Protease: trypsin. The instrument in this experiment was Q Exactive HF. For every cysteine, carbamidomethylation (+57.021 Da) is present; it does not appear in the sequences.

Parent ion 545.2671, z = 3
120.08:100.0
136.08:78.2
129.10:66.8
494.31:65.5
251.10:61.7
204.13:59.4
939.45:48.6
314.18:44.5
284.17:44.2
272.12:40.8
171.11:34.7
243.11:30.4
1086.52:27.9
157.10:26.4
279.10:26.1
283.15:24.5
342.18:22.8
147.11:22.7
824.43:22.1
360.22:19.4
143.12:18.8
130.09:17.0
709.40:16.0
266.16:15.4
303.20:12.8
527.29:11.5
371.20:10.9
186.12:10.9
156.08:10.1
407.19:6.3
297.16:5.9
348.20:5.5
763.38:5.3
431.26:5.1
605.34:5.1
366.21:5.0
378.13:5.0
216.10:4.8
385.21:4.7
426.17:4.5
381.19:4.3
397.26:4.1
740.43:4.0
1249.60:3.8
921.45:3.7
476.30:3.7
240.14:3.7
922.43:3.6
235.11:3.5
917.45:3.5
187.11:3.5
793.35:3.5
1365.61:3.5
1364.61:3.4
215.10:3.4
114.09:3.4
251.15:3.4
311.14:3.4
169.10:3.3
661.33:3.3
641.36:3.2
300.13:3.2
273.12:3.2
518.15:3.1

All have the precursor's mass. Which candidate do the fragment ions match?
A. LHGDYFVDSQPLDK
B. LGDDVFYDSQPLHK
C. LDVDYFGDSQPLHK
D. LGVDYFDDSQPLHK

Chosen: D (LGVDYFDDSQPLHK). Compare the matched b and y ions: 2 for A, 7 for B, 6 for C and 12 for D.

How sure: confident, 99%
Peak annotations:
147.11: y1 +K
284.17: y2 +H
397.26: y3 +L
494.31: y4 +P
709.40: y6 +SQ
824.43: y7 +D
939.45: y8 +D
1086.52: y9 +F
1249.60: y10 +Y
1364.61: y11 +D
171.11: b2 +LG
385.21: b4 +VD
129.10: y1-H2O
130.09: y1-NH3
266.16: y2-H2O
476.30: y4-H2O
605.34: y5-NH3
921.45: y8-H2O
922.43: y8-NH3
143.12: a2
157.10: internal GV
187.11: internal VD-CO
215.10: internal VD
216.10: internal SQ
251.10: internal DY-CO
251.15: internal LH
272.12: internal GVD
279.10: internal DY
283.15: internal YF-CO
311.14: internal YF
348.20: internal PLH
378.13: internal FDD
426.17: internal DYF
120.08: Imm-F
136.08: Imm-Y
1365.61: y11 iso1